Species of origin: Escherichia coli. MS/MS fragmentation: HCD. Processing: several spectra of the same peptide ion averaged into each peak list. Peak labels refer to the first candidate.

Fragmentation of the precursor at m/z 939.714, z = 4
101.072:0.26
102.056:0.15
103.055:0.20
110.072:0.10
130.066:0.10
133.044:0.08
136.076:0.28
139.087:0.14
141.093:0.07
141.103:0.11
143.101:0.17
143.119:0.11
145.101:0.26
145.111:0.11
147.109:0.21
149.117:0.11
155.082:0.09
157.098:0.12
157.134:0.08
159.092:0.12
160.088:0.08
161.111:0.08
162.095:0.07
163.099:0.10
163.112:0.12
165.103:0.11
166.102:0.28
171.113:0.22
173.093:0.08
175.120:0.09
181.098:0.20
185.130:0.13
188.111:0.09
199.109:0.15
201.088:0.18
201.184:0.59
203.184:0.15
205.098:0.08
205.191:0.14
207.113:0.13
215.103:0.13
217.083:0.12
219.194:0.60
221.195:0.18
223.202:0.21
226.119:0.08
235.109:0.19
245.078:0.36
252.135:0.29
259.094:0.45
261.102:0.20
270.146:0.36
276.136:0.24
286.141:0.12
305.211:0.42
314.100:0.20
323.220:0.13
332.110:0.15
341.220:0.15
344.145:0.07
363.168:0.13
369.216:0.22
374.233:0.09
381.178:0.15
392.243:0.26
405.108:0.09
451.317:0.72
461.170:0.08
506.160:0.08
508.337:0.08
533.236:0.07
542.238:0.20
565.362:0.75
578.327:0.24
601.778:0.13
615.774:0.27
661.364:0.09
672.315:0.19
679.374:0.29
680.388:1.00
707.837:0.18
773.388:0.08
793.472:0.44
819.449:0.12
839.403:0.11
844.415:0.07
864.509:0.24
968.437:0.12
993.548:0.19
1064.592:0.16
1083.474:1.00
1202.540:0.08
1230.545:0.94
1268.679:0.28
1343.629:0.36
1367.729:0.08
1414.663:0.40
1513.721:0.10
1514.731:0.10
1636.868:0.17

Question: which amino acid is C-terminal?
K (lysine).

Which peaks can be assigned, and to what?
680.388 = y3; 1083.474 = b6; 1230.545 = b7; 565.362 = y2; 451.317 = y1; 793.472 = y4; 305.211 = whole tag; 1414.663 = b9; 270.146 = PTA internal; 1343.629 = b8; 679.374 = b3; 252.135 = PTA-H2O internal; 1268.679 = y9; 101.072 = imm(Q); 392.243 = b1; 864.509 = y5; 276.136 = GFA internal; 578.327 = b2; 369.216 = PTAV internal; 314.100 = DES-H2O internal; 993.548 = y6; 1636.868 = y13; 1064.592 = y7; 102.056 = imm(E); 332.110 = DES internal; 363.168 = SFQ internal; 286.141 = AVD internal; 159.092 = imm(W); 968.437 = b5; 839.403 = b4; 1514.731 = b10 iso1; 1513.721 = b10; 405.108 = C[+57.0215]ED internal; 661.364 = b3-H2O; 133.044 = imm(C(cam)); 1202.540 = a7; 1367.729 = y10; 506.160 = TC[+57.0215]ED internal; 344.145 = VDE internal

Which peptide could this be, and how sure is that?
[+304.2054]-SWTC[+57.0215]EDFLAVDESFQPTAVGFAEALN[+0.9840]NK[+304.2054], very strong, 98%